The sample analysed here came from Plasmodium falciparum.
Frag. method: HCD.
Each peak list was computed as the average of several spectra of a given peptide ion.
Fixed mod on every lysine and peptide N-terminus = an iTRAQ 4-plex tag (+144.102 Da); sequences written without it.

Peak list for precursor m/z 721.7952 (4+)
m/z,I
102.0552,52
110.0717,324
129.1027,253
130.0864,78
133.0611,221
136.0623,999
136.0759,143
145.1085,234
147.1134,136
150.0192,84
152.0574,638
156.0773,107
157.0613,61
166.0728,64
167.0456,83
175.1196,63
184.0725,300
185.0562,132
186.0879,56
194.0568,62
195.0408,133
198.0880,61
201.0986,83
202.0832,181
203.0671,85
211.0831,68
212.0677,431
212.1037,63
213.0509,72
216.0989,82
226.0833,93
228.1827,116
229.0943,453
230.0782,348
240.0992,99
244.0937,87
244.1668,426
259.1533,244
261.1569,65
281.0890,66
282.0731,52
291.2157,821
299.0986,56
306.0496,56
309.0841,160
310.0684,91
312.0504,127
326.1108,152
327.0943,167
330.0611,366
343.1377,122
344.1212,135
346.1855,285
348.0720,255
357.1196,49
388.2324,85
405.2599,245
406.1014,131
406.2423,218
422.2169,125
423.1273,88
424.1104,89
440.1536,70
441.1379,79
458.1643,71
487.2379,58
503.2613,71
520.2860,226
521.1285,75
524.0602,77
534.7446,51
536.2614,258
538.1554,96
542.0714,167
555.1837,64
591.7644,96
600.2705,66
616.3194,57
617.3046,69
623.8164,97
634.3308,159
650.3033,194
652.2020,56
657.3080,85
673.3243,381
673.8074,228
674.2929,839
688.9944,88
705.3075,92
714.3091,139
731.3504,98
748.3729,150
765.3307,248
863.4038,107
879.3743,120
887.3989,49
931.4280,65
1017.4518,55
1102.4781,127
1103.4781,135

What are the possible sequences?
#1 NYNNDNNNDNNDNNNNDNNNDK 99%

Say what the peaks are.
291.2157	y1
406.2423	y2
520.2860	y3
634.3308	y4
748.3729	y5
863.4038	y6
259.1533	b1
422.2169	b2
536.2614	b3
650.3033	b4
765.3307	b5
879.3743	b6
388.2324	y2-H2O
503.2613	y3-NH3
616.3194	y4-H2O
617.3046	y4-NH3
731.3504	y5-NH3
343.1377	internal NNN
344.1212	internal NND
458.1643	internal NNDN
136.0759	imm. Y
145.1085	tag ion

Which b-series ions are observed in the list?
b1, b2, b3, b4, b5 and b6.

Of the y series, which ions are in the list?
y1, y2, y3, y4, y5 and y6.